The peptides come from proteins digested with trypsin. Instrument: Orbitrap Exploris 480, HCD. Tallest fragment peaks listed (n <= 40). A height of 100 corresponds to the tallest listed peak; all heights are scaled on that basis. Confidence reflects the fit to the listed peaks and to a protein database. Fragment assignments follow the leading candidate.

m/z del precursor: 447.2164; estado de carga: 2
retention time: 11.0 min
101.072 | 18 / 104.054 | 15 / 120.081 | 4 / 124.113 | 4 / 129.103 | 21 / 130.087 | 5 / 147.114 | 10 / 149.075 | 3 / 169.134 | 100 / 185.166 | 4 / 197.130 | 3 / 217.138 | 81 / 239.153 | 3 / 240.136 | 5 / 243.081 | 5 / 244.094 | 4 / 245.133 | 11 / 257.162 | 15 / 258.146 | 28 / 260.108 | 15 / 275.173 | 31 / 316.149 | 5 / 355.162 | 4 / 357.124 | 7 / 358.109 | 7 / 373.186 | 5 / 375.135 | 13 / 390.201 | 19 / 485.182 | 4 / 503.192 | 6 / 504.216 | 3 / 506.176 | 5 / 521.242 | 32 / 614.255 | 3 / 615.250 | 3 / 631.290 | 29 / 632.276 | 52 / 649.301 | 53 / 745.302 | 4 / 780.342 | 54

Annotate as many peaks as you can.
Imm-Q 101.07
Imm-M 104.05
y1-H2O+ 129.10
y1-NH3+ 130.09
y1+ 147.11
a2+ 217.14
int DQ 244.09
b2+ 245.13
y2-H2O+ 257.16
y2-NH3+ 258.15
int MQ 260.11
y2+ 275.17
y5-H2O++ 316.15
int QMD 375.14
y3+ 390.20
int QMDQ 503.19
y4-NH3+ 504.22
int MQMD 506.18
y4+ 521.24
y5-H2O+ 631.29
y5-NH3+ 632.28
y5+ 649.30
y6+ 780.34

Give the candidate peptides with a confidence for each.
LMQMDQK [0.99]

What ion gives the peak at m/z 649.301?
The ion observed at m/z 649.301 is y5+. It represents the last 5 residues (QMDQK), charge 1+.

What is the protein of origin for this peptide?
Transcriptional regulator (C3Y92_15755, A0A4P6HPC4, Solidesulfovibrio carbinolicus), residues 44 to 50.

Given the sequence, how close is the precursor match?
The computed m/z is 447.2146; the error is therefore +4.0 ppm.